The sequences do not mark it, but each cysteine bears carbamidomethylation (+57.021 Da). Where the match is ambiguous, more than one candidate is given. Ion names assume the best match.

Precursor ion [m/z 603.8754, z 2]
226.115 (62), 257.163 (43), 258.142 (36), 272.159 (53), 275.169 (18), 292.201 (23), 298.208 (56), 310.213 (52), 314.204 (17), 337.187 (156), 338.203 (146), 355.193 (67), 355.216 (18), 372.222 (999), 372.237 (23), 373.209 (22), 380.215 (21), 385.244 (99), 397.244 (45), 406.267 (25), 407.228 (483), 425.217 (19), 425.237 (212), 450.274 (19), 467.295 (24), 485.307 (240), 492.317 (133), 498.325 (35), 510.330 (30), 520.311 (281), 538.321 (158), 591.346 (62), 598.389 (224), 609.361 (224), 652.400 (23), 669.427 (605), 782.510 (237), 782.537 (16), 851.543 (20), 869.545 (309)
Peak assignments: 226.115 -> internal PQ, 258.142 -> y2-17, 272.159 -> internal SLA, 275.169 -> y2, 310.213 -> a3, 314.204 -> internal LLS, 338.203 -> b3, 355.193 -> y3-17, 372.222 -> y3, 385.244 -> internal LSLA, 397.244 -> a4, 407.228 -> b4-18, 425.237 -> b4, 467.295 -> y4-18, 485.307 -> y4, 510.330 -> a5, 520.311 -> b5-18, 538.321 -> b5, 591.346 -> b6-18, 598.389 -> y5, 609.361 -> b6, 652.400 -> y6-17, 669.427 -> y6, 782.510 -> y7, 869.545 -> y8
Leading candidate: (pyro)-QLLSLALLPQK
Probability correct: 0.99
Modifications: cyclisation to pyroglutamate on the N-terminus | Share of listed intensity explained: 88% | Precursor neutral mass: 1205.736 Da | Residues the ladder does not order: Q1-L3, Q10-K11

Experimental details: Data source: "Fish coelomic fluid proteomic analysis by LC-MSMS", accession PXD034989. Digested with trypsin. Instrument for these spectra: timsTOF Pro.